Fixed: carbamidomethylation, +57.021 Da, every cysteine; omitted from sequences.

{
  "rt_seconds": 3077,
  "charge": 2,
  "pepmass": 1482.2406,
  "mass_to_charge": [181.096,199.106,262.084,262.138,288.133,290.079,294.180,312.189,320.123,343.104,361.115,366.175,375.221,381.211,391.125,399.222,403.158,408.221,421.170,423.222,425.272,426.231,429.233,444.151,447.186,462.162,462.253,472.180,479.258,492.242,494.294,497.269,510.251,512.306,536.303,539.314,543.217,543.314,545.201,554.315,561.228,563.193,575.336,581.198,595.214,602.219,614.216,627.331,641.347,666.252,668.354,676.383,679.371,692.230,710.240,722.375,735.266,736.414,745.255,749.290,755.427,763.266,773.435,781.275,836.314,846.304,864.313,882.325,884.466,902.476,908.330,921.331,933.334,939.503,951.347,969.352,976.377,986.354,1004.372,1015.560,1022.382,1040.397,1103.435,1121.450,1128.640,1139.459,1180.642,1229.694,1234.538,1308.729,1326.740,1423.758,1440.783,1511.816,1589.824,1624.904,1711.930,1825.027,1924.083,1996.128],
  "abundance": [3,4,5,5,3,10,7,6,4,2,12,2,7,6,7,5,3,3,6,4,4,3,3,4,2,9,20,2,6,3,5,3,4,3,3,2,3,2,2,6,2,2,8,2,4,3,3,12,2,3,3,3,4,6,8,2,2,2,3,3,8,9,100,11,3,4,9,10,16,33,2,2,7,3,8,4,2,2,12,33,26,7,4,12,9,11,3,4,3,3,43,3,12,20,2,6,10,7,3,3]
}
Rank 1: DGFTCEATSAVISIANPTIIEPTLSLDK (very strong)
Theoretical neutral mass: 2962.4845 Da | Cleavages seen: 24 of 27 | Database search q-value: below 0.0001 | Protein: SprB (sprB, A1E5U5) | Protein positions: 5909-5936 | Protein's organism: Flavobacterium johnsoniae | Measured neutral mass: 2962.467 Da
Fragment matches: int PT-H2O = 181.096, int PT = 199.106, int TC = 262.084, y2 = 262.138, int CE = 290.079, int PTI-H2O = 294.180, int PTI = 312.189, b3 = 320.123, int CEA-H2O = 343.104, int CEA = 361.115, y3 = 375.221, int TCE = 391.125, int PTLS = 399.222, b4-H2O = 403.158, b4 = 421.170, int PTII = 425.272, int NPTI = 426.231, int LSLD = 429.233, int TCEA = 462.162, y4 = 462.253, int PTLSL = 512.306, int PTIIE = 554.315, b5-H2O = 563.193, y5 = 575.336, b5 = 581.198, int PTLSLD = 627.331, y6 = 676.383, b6-H2O = 692.230, b6 = 710.240, y7-H2O = 755.427, b7-H2O = 763.266, y7 = 773.435, b7 = 781.275, b8-H2O = 864.313, b8 = 882.325, y8-H2O = 884.466, y8 = 902.476, b9-H2O = 951.347, b9 = 969.352, y9 = 1015.560, b10-H2O = 1022.382, b10 = 1040.397, b11-H2O = 1121.450, y10 = 1128.640, b11 = 1139.459, y11 = 1229.694, b12-H2O = 1234.538, y12-H2O = 1308.729, y12 = 1326.740, y13-NH3 = 1423.758, y13 = 1440.783, y14 = 1511.816, y15 = 1624.904, y16 = 1711.930, y17 = 1825.027, y18 = 1924.083

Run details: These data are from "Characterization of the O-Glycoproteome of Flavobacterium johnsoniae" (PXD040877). Source organism: Flavobacterium johnsoniae UW101. Sample conditions: strain: UW101; material: soluble fraction; extract: SDS-PAGE gel bands, trypsin digest. The enzyme used for digestion was trypsin. Measured on Orbitrap Fusion Lumos.